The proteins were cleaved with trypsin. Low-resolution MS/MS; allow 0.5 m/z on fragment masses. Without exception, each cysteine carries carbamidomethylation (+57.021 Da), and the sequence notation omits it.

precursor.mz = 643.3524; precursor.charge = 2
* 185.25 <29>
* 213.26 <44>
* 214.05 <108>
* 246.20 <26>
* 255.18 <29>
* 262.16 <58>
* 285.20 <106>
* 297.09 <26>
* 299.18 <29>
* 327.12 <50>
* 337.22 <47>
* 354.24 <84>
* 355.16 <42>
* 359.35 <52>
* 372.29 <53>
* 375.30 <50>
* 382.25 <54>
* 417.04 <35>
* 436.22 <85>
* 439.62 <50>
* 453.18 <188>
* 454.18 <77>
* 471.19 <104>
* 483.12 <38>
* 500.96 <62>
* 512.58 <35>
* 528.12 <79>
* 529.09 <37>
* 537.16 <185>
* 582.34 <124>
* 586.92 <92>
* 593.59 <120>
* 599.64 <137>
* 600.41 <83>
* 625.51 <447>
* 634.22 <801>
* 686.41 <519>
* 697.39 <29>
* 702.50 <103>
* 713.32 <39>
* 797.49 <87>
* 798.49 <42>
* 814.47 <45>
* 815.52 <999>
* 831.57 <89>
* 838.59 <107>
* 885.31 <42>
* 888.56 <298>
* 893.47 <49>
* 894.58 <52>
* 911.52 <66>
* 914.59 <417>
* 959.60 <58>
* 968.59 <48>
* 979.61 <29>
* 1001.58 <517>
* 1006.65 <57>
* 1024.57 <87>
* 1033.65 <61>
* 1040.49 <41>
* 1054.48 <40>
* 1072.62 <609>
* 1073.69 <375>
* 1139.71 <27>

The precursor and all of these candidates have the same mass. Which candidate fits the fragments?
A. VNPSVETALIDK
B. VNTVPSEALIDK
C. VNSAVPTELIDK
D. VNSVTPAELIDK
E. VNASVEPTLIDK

Candidate E.

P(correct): 0.99
Fragment assignments: 214.05: b2; 262.16: y2; 285.20: b3; 354.24: b4-H2O; 372.29: b4; 375.30: y3; 453.18: b5-H2O; 471.19: b5; 537.16: y10++; 582.34: b6-H2O; 634.22: prec-H2O++; 686.41: y6; 697.39: b7; 797.49: y7-H2O; 815.52: y7; 893.47: b9-H2O; 894.58: b9-NH3; 911.52: b9; 914.59: y8; 1001.58: y9; 1006.65: b10-H2O; 1024.57: b10; 1072.62: y10; 1073.69: y10 13C; 1139.71: b11